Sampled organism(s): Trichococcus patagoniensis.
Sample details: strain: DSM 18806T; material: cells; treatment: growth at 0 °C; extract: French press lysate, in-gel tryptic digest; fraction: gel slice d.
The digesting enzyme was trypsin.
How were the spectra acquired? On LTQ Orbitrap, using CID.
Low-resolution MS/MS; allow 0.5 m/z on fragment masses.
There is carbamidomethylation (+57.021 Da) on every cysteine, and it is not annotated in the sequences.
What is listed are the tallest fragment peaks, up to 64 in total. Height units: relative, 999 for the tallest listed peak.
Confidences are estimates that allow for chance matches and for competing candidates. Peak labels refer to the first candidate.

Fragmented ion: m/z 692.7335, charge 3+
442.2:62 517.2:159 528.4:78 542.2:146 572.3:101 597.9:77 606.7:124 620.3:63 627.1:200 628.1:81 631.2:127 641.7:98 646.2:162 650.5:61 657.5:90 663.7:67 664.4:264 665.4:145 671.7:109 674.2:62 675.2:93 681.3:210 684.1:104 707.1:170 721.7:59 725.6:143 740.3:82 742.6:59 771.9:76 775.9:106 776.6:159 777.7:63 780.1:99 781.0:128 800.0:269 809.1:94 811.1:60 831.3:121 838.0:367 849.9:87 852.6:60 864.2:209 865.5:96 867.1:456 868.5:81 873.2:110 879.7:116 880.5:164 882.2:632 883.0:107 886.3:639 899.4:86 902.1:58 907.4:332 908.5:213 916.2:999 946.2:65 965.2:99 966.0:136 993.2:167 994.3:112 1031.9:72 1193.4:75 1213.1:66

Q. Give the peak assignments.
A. {"y5": 517.2, "b10(2+)": 542.2, "b11(2+)": 606.7, "b6": 627.1, "b6 iso1": 628.1, "y6-H2O": 646.2, "b12(2+)": 650.5, "y6": 664.4, "y6 iso1": 665.4, "b13(2+)": 707.1, "y13(2+)": 725.6, "b14(2+)": 780.1, "b15-H2O(2+)": 800.0, "b15(2+)": 809.1, "y15(2+)": 831.3, "y8": 864.2, "y16(2+)": 882.2, "b17-NH3(2+) or b17-H2O(2+)": 907.4, "b17(2+)": 916.2, "y17(2+)": 946.2, "b18(2+)": 965.2, "y9": 993.2, "y9 iso1": 994.3, "y11": 1193.4}

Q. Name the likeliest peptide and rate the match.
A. ANKTLVKQSIESLFGVDVK [99%]

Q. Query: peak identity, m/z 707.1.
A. It is b13(2+) at m/z 707.1: the first 13 residues (ANKTLVKQSIESL), charge 2+.

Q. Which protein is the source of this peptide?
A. Large ribosomal subunit protein uL23 (rplW, A0A2T5IPA0), residues 33 to 51.

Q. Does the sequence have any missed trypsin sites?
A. Missed cleavage count: 2; located after K3 and K7.

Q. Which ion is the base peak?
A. m/z 916.2: b17(2+), the first 17 residues (ANKTLVKQSIESLFGVD), charge 2+.